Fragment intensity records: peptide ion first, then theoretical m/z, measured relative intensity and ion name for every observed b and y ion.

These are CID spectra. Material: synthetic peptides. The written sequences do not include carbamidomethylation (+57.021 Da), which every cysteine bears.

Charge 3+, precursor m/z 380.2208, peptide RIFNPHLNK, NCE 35
131.08	1 <y2^2>
147.11	13 <y1>
187.62	1 <y3^2>
209.13	2 <b3^2>
256.15	5 <y4^2>
261.16	12 <y2>
266.16	3 <b4^2>
270.19	19 <b2>
304.68	90 <y5^2>
361.70	13 <y6^2>
374.24	84 <y3>
383.21	11 <b6^2>
417.26	27 <b3>
435.24	2 <y7^2>
439.75	47 <b7^2>
491.78	2 <y8^2>
496.77	100 <b8^2>
511.30	16 <y4>
531.30	81 <b4>
608.35	12 <y5>
628.36	7 <b5>
722.39	1 <y6>
765.42	6 <b6>
869.46	1 <y7>
878.50	1 <b7>

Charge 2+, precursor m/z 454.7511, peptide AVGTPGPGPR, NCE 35
171.11	12 <b2>
175.12	1 <y1>
228.13	2 <b3>
242.14	1 <y5^2>
272.17	1 <y2>
290.66	5 <y6^2>
329.18	47 <b4>
329.19	47 <y3>
341.19	2 <y7^2>
369.70	5 <y8^2>
419.23	1 <y9^2>
426.23	3 <b5>
426.25	3 <y4>
483.26	2 <b6>
483.27	2 <y5>
580.31	100 <b7>
580.32	100 <y6>
637.33	1 <b8>
681.37	2 <y7>
734.38	1 <b9>
738.39	46 <y8>

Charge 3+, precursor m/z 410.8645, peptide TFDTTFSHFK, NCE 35
147.11	1 <y1>
216.12	1 <y3^2>
249.12	11 <b2>
259.64	1 <y4^2>
294.18	2 <y2>
333.17	2 <y5^2>
364.15	2 <b3>
383.70	2 <y6^2>
431.24	1 <y3>
434.22	6 <y7^2>
465.20	1 <b4>
469.21	1 <b8^2>
491.74	100 <y8^2>
518.27	3 <y4>
542.74	1 <b9^2>
565.27	14 <y9^2>
566.25	11 <b5>
665.34	3 <y5>
713.31	1 <b6>
766.39	2 <y6>
800.35	1 <b7>
867.44	1 <y7>
937.41	1 <b8>
982.46	1 <y8>

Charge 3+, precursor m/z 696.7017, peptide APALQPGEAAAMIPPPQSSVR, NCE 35
240.13	1 <b3>
274.19	1 <y2>
288.66	1 <y5^2>
337.19	3 <y6^2>
353.22	1 <b4>
361.22	1 <y3>
385.71	7 <y7^2>
434.24	67 <y8^2>
448.25	1 <y4>
481.28	3 <b5>
490.78	5 <y9^2>
576.31	3 <y5>
578.33	1 <b6>
627.34	1 <y12^2>
635.35	6 <b7>
673.36	6 <y6>
727.38	1 <y14^2>
764.39	2 <b8>
770.42	5 <y7>
804.41	5 <y16^2>
835.43	2 <b9>
867.47	100 <y8>
868.44	46 <y17^2>
906.47	2 <b10>
960.50	2 <y19^2>
977.51	19 <b11>
980.55	4 <y9>
1108.55	31 <b12>
1111.59	1 <y10>
1182.63	1 <y11>
1221.63	19 <b13>
1324.70	1 <y13>

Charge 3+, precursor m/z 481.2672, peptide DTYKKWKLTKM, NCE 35
150.06	7 <y1>
190.10	1 <y3^2>
217.08	5 <b2>
254.62	1 <b4^2>
278.15	3 <y2>
310.69	2 <y5^2>
379.20	5 <y3>
380.15	1 <b3>
403.73	7 <y6^2>
411.71	2 <b6^2>
467.78	12 <y7^2>
475.76	64 <b7^2>
492.29	11 <y4>
508.24	1 <b4>
531.83	19 <y8^2>
532.30	19 <b8^2>
582.82	10 <b9^2>
613.36	38 <y9^2>
620.38	6 <y5>
636.34	6 <b5>
646.87	100 <b10^2>
663.88	2 <y10^2>
806.46	3 <y6>
822.41	3 <b6>
934.55	3 <y7>
950.51	1 <b7>
1062.65	1 <y8>
1063.59	2 <b8>
1164.64	1 <b9>

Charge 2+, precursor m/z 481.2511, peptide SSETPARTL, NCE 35
175.07	6 <b2>
233.15	5 <y2>
279.17	9 <y5^2>
304.11	6 <b3>
329.70	1 <y6^2>
365.18	1 <b7^2>
389.25	4 <y3>
394.22	9 <y7^2>
405.16	46 <b4>
415.70	6 <b8^2>
437.74	1 <y8^2>
460.29	3 <y4>
502.21	1 <b5>
557.34	100 <y5>
573.25	2 <b6>
658.39	31 <y6>
729.35	7 <b7>
787.43	9 <y7>
830.40	2 <b8>
874.46	1 <y8>

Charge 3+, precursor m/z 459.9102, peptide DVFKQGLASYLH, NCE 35
156.08	3 <y1>
215.10	12 <b2>
260.13	4 <y4^2>
269.16	2 <y2>
295.65	10 <y5^2>
309.67	1 <b5^2>
338.18	2 <b6^2>
352.19	1 <y6^2>
362.17	4 <b3>
380.70	33 <y7^2>
394.72	21 <b7^2>
430.24	16 <b8^2>
432.22	10 <y3>
444.73	8 <y8^2>
473.75	2 <b9^2>
490.27	2 <b4>
508.78	10 <y9^2>
519.26	28 <y4>
555.28	1 <b10^2>
582.31	100 <y10^2>
590.29	32 <y5>
611.83	3 <b11^2>
618.32	2 <b5>
631.85	1 <y11^2>
675.35	5 <b6>
703.38	1 <y6>
760.40	1 <y7>
788.43	9 <b7>
859.47	2 <b8>
888.46	1 <y8>
946.50	1 <b9>
1109.56	1 <b10>

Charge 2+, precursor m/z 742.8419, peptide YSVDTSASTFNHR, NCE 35
251.10	7 <b2>
312.18	11 <y2>
350.17	2 <b3>
381.19	2 <y6^2>
416.71	3 <y7^2>
426.22	21 <y3>
460.22	4 <y8^2>
465.20	19 <b4>
510.75	28 <y9^2>
566.25	7 <b5>
568.26	37 <y10^2>
573.29	33 <y4>
617.79	47 <y11^2>
653.28	5 <b6>
655.79	1 <b12^2>
661.31	31 <y12^2>
674.34	43 <y5>
761.37	100 <y6>
811.35	3 <b8>
832.41	68 <y7>
912.39	1 <b9>
919.44	88 <y8>
1020.49	71 <y9>
1059.46	1 <b10>
1135.51	43 <y10>
1173.51	2 <b11>
1234.58	6 <y11>
1310.56	11 <b12>
1321.61	1 <y12>

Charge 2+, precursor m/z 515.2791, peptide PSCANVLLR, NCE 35
175.12	32 <y1>
185.09	11 <b2>
288.20	100 <y2>
307.70	1 <y5^2>
343.22	1 <y6^2>
345.12	7 <b3>
401.29	89 <y3>
416.16	9 <b4>
423.24	13 <y7^2>
466.75	8 <y8^2>
500.36	16 <y4>
530.20	4 <b5>
614.40	32 <y5>
629.27	21 <b6>
685.44	38 <y6>
742.36	27 <b7>
845.47	63 <y7>
855.44	31 <b8>
932.50	38 <y8>

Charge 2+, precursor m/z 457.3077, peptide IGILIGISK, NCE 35
147.11	1 <y1>
171.11	13 <b2>
202.63	1 <y4^2>
234.14	11 <y2>
284.20	32 <b3>
315.71	1 <y6^2>
347.23	5 <y3>
372.25	25 <y7^2>
397.28	32 <b4>
400.77	1 <y8^2>
404.25	54 <y4>
510.36	25 <b5>
517.33	74 <y5>
567.39	6 <b6>
630.42	100 <y6>
680.47	9 <b7>
743.50	47 <y7>
767.50	2 <b8>
800.52	52 <y8>

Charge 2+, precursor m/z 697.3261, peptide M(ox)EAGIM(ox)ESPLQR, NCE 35
277.09	16 <b2>
303.18	7 <y2>
348.12	23 <b3>
365.20	1 <y6^2>
405.14	8 <b4>
416.26	4 <y3>
438.72	2 <y7^2>
495.26	3 <y8^2>
513.31	90 <y4>
518.23	24 <b5>
523.77	3 <y9^2>
559.29	23 <y10^2>
600.35	55 <y5>
623.81	2 <y11^2>
665.26	76 <b6>
729.39	43 <y6>
794.31	21 <b7>
876.42	100 <y7>
881.34	36 <b8>
978.39	1 <b9>
989.51	15 <y8>
1046.53	78 <y9>
1091.47	7 <b10>
1117.57	48 <y10>
1219.53	14 <b11>
1246.61	1 <y11>

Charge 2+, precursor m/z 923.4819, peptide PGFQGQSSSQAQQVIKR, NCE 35
302.15	5 <b3>
303.21	12 <y2>
416.30	32 <y3>
430.21	22 <b4>
487.23	6 <b5>
515.37	26 <y4>
529.31	1 <y9^2>
615.29	22 <b6>
616.34	10 <y11^2>
643.42	33 <y5>
680.37	3 <y12^2>
702.32	9 <b7>
708.88	19 <y13^2>
771.48	36 <y6>
772.91	28 <y14^2>
789.35	5 <b8>
836.43	2 <b16^2>
842.52	51 <y7>
846.44	44 <y15^2>
874.96	34 <y16^2>
876.38	9 <b9>
970.58	24 <y8>
1004.44	11 <b10>
1057.61	50 <y9>
1075.48	9 <b11>
1144.64	62 <y10>
1203.54	13 <b12>
1231.68	100 <y11>
1331.60	9 <b13>
1359.73	19 <y12>
1416.76	62 <y13>
1430.67	24 <b14>
1543.75	20 <b15>
1544.81	15 <y14>
1671.84	28 <b16>
1748.90	1 <y16>